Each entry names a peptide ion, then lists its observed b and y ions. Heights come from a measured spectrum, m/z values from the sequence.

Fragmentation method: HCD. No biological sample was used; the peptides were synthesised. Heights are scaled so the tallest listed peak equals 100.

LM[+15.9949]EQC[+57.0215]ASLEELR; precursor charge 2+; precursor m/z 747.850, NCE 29
  (175.1190 18) [y1]
  (261.1267 41) [b2]
  (288.2030 13) [y2]
  (390.1693 16) [b3]
  (417.2456 16) [y3]
  (489.2397 2) [y8^2]
  (518.2279 9) [b4]
  (546.2882 20) [y4]
  (553.2690 1) [y9^2]
  (659.3723 17) [y5]
  (678.2585 3) [b5]
  (691.3079 12) [y11^2]
  (746.4043 46) [y6]
  (749.2957 3) [b6]
  (817.4414 46) [y7]
  (977.4720 75) [y8]
  (1105.5306 42) [y9]
  (1234.5732 100) [y10]

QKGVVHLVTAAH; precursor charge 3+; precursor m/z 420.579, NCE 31
  (156.0768 100) [y1]
  (227.1139 23) [y2]
  (298.1510 12) [y3]
  (325.1927 4) [b6^2]
  (374.7086 24) [y7^2]
  (381.7347 1) [b7^2]
  (399.1987 35) [y4]
  (424.2429 10) [y8^2]
  (473.7771 2) [y9^2]
  (498.2671 39) [y5]
  (502.2878 24) [y10^2]
  (566.3353 4) [y11^2]
  (611.3511 23) [y6]
  (649.3780 2) [b6]
  (748.4100 6) [y7]

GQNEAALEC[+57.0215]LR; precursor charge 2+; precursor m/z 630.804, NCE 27
  (175.1190 10) [y1]
  (186.0873 49) [b2]
  (288.2030 6) [y2]
  (300.1302 14) [b3]
  (429.1729 14) [b4]
  (448.2337 26) [y3]
  (500.2100 9) [b5]
  (538.2637 6) [y9^2]
  (571.2471 8) [b6]
  (577.2762 56) [y4]
  (602.2930 1) [y10^2]
  (684.3311 4) [b7]
  (690.3604 72) [y5]
  (761.3975 100) [y6]
  (813.3737 2) [b8]
  (832.4346 98) [y7]
  (961.4772 30) [y8]
  (1075.5200 62) [y9]

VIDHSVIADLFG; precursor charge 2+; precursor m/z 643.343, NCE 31
  (213.1598 2) [b2]
  (223.1077 59) [y2]
  (382.7187 2) [b7^2]
  (418.2372 2) [b8^2]
  (465.2456 5) [b4]
  (475.7507 17) [b9^2]
  (532.2928 2) [b10^2]
  (552.2776 10) [b5]
  (651.3461 20) [b6]
  (764.4301 22) [b7]
  (835.4672 10) [b8]
  (950.4942 100) [b9]
  (1063.5782 44) [b10]

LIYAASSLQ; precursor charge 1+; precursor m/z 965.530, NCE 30
  (147.0764 89) [y1]
  (227.1754 92) [b2]
  (260.1605 52) [y2]
  (347.1925 15) [y3]
  (390.2387 100) [b3]
  (434.2245 28) [y4]
  (461.2758 66) [b4]
  (505.2617 18) [y5]
  (532.3130 61) [b5]
  (576.2988 16) [y6]
  (619.3450 11) [b6]
  (706.3770 15) [b7]
  (739.3621 13) [y7]

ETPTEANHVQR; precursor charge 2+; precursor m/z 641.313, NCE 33
  (175.1190 6) [y1]
  (231.0975 4) [b2]
  (303.1775 6) [y2]
  (328.1503 4) [b3]
  (402.2459 6) [y3]
  (427.2174 5) [y7^2]
  (477.7412 10) [y8^2]
  (526.2676 100) [y9^2]
  (539.3049 9) [y4]
  (576.7914 6) [y10^2]
  (653.3478 12) [y5]
  (724.3849 22) [y6]
  (853.4275 18) [y7]
  (954.4752 17) [y8]
  (1051.5280 29) [y9]

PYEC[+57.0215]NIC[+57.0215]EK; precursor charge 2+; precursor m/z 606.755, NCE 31
  (147.1128 21) [y1]
  (261.1234 45) [b2]
  (276.1554 8) [y2]
  (390.1660 19) [b3]
  (412.1755 3) [y6^2]
  (436.1860 48) [y3]
  (550.1966 4) [b4]
  (558.2285 8) [y8^2]
  (663.3130 18) [y5]
  (664.2396 8) [b5]
  (777.3236 10) [b6]
  (823.3437 50) [y6]
  (937.3542 3) [b7]
  (952.3863 100) [y7]
  (1115.4496 75) [y8]